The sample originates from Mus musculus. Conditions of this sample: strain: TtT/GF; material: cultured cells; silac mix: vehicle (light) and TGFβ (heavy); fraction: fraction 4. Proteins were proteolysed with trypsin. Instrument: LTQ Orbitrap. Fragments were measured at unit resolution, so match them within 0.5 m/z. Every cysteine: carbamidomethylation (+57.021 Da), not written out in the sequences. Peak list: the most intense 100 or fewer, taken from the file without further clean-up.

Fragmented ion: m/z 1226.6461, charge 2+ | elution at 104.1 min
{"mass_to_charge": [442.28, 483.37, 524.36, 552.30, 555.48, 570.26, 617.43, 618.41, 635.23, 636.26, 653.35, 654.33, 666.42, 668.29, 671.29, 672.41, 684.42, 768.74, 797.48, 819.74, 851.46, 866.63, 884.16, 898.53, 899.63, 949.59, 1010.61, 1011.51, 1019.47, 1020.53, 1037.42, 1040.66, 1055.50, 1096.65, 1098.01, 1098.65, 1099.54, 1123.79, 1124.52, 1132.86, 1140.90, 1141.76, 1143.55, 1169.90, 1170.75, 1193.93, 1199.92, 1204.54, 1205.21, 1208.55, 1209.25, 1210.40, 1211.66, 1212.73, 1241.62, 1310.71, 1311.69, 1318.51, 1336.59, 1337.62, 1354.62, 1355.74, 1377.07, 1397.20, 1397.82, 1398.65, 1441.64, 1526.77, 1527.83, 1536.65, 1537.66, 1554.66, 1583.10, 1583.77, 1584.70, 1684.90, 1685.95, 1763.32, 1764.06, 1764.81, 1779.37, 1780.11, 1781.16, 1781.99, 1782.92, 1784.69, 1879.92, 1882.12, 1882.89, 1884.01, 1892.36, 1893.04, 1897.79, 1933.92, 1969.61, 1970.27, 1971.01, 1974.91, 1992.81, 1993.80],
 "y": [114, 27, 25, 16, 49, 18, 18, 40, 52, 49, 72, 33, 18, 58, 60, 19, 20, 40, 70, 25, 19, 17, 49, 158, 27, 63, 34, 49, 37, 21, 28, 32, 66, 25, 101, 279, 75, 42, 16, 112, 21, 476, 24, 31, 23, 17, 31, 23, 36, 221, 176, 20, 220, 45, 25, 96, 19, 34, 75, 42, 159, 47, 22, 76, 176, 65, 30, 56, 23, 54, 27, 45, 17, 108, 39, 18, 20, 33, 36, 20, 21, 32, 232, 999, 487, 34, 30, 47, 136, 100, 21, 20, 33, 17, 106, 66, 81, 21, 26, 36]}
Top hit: LGPSQSTPTGESVISITELISAMK(+6)
Reliability: 0.99
Formula: C99[13C]6H180N26O38S
Precursor mass error: -4.0 ppm
Share of listed intensity explained: 64%
Bond coverage: 15 of 23
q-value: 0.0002
Source protein: Mitochondrial proton/calcium exchanger protein (Letm1, Q9Z2I0)
Protein positions: 634-657
Organism: Mus musculus
Measured neutral mass: 2451.278 Da
Fragment matches:
mz,ion
1781.99,y17
1782.92,y17 iso1
1141.76,y22++
1098.65,y10
1211.66,y11
1397.82,y13
1354.62,b14
898.53,y8
1882.89,y18
442.28,y4
1132.86,y22-H2O++
1583.77,y15
1884.01,y18 iso1
1310.71,y12
1099.54,y10 iso1
1336.59,b14-H2O
653.35,b7-H2O
797.48,y7
1055.50,b11
1398.65,y13 iso1
671.29,b7
668.29,y6
1011.51,y9
1355.74,b14 iso1
1212.73,y11 iso1
1554.66,b16
1584.70,y15 iso1
1441.64,b15
1879.92,b19-H2O
1037.42,b11-H2O
899.63,y8 iso1
483.37,b5
1241.62,b13
1685.95,y16 iso1
851.46,b9-H2O
1311.69,y12 iso1
672.41,b7 iso1
1684.90,y16
570.26,b6
1124.52,b12-H2O
552.30,b6-H2O